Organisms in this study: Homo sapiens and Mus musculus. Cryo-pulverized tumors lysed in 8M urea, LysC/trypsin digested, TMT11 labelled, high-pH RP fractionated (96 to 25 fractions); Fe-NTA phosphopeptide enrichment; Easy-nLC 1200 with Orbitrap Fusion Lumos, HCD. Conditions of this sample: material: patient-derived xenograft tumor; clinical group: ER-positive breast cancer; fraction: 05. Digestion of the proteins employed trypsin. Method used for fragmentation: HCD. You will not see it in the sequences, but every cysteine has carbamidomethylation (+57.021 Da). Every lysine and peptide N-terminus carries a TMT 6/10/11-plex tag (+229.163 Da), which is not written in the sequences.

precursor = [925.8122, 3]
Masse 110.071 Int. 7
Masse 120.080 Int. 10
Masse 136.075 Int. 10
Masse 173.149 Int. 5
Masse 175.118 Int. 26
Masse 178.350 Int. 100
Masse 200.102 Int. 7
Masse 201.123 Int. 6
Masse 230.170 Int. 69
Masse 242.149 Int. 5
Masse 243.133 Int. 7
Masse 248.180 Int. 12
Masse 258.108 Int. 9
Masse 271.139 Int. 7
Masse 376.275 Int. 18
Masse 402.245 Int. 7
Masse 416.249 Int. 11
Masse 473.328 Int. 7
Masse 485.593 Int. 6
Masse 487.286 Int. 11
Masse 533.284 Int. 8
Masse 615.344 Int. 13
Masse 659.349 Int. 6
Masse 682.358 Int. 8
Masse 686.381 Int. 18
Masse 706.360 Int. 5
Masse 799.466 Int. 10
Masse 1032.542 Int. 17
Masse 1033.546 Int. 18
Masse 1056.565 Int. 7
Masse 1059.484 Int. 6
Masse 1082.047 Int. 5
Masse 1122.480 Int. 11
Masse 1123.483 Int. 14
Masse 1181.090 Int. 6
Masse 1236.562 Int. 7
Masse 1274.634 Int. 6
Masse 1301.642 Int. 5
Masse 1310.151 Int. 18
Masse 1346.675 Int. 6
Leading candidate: WAQALQEVEESSRPYLQEVQR, 99%
PTMs: only the fixed ones
Molecular formula: C119[13C]4H192N33[15N]O39
Error: -1.5 ppm
Bonds covered: 10 of 20
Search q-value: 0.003
From protein: Prominin-2 (PROM2, Q8N271)
Observed mass: 2774.415 Da
Fragment matches:
whole tag	230.170
y1+	175.118
b4+	686.381
y8+ iso1	1033.546
y8+	1032.542
b3+	615.344
b1+	416.249
b2+	487.286
b5+	799.466
Imm-Y	136.075
y3+	402.245
b7+	1056.565
int AQA	271.139
y5+	659.349